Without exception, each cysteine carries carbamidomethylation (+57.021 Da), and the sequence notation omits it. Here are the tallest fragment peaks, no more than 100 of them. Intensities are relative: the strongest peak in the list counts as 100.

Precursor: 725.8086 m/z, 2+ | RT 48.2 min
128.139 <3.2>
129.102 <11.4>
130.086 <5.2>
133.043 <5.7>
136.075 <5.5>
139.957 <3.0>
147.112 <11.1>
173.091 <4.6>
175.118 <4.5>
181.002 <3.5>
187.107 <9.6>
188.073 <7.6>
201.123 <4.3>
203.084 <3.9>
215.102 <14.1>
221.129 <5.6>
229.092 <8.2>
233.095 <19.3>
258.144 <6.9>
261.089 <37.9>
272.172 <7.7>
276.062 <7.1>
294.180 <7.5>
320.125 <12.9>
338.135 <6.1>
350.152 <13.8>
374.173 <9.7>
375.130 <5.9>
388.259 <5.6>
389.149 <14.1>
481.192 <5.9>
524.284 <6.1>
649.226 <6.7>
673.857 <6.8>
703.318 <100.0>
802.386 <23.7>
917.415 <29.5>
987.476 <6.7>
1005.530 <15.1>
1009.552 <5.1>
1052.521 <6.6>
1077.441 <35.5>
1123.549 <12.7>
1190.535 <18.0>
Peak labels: 703.32 [y6]; 261.09 [b2]; 1077.44 [y9]; 917.42 [y8]; 802.39 [y7]; 233.10 [a2]; 1190.54 [y10]; 215.10 [DV internal]; 389.15 [LCD internal]; 374.17 [b3]; 187.11 [DV-CO internal]; 272.17 [y2]; 276.06 [CD internal]; 649.23 [b5]; 375.13 [CDV internal]; 133.04 [Imm-C(cam)]; 175.12 [y1]
Best hit: MELCDVPSCSPR
Confidence in the match: almost certain, 99%
Error: -1.7 ppm
Share of listed intensity explained: 64%
Cleavages seen: 7 of 11
Protein: Tyrosine-protein kinase transmembrane receptor ROR2 (ROR2, Q01974)
Taxon: Homo sapiens
Measured neutral mass: 1449.603 Da
Order taken from the database: M1-E2, P7-S10

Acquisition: Sample from Homo sapiens. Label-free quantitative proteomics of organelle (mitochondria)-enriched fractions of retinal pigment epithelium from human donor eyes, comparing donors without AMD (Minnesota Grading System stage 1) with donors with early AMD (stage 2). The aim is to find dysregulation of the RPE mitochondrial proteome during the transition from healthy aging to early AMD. Experimental condition: material: retinal pigment epithelium, organelle-enriched fraction; clinical group: no AMD (Minnesota Grading System stage 1). Digested with trypsin. MS used: Orbitrap Fusion Lumos.